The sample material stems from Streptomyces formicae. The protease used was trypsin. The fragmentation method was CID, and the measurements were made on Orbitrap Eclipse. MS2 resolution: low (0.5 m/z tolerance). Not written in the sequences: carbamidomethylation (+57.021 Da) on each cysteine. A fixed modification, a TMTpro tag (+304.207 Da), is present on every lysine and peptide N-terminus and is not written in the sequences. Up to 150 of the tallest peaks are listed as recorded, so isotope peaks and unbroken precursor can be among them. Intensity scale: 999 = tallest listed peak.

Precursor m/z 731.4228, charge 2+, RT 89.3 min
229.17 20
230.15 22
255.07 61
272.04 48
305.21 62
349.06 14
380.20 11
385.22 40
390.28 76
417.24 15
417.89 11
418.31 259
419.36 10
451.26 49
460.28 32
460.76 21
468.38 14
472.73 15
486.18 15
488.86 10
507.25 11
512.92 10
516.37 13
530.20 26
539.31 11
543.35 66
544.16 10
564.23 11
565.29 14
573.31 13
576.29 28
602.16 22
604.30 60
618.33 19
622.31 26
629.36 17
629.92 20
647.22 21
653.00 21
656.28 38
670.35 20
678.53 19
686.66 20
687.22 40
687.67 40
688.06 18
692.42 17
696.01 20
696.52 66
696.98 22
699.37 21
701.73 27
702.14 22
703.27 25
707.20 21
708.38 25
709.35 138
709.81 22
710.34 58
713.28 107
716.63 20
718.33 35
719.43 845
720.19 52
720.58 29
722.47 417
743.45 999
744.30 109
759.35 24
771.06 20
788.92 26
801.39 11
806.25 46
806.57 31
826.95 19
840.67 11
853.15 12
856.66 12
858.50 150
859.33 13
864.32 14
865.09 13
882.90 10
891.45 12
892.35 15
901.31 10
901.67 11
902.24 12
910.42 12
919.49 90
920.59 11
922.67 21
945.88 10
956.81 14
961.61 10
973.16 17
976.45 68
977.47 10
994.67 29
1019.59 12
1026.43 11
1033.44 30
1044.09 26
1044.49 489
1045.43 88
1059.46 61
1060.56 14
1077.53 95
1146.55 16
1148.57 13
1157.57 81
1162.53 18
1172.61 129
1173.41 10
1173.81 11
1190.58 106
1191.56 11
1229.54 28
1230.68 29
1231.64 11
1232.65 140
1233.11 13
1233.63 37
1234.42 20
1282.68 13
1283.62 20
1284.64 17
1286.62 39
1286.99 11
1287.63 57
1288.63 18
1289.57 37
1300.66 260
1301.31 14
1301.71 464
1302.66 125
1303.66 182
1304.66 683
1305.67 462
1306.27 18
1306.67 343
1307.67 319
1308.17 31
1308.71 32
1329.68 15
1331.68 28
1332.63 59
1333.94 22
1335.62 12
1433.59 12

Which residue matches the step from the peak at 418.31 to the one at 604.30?
Peak-to-peak difference 185.99; matches tryptophan (W), residue mass 186.08.

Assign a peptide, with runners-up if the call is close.
#1 LWDSLGTLPR (confident, 99%)

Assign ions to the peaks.
385.22 y3 +LPR, 543.35 y5 +GT, 743.45 y7 +SL, 858.50 y8 +D, 1044.49 y9 +W, 418.31 b1 +L, 604.30 b2 +W, 719.43 b3 +D, 806.57 b4 +S, 919.49 b5 +L, 976.45 b6 +G, 1077.53 b7 +T, 1190.58 b8 +L, 1287.63 b9 +P, 255.07 y2-NH3, 1172.61 b8-H2O, 390.28 a1, 576.29 a2, 722.47 prec-H2O^2, 419.36 b1 isotope, 544.16 y5 isotope, 744.30 y7 isotope, 859.33 y8 isotope, 920.59 b5 isotope, 977.47 b6 isotope, 1045.43 y9 isotope, 1173.41 b8-H2O isotope, 1191.56 b8 isotope, 1288.63 b9 isotope

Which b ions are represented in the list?
b1, b2, b3, b4, b5, b6, b7, b8 and b9.

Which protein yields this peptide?
Secreted protein (KY5_4454c, A0A291QCX5), residues 26 to 35.

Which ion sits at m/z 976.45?
mz=976.45; ion=b6; description=the first 6 residues (LWDSLG), charge 1+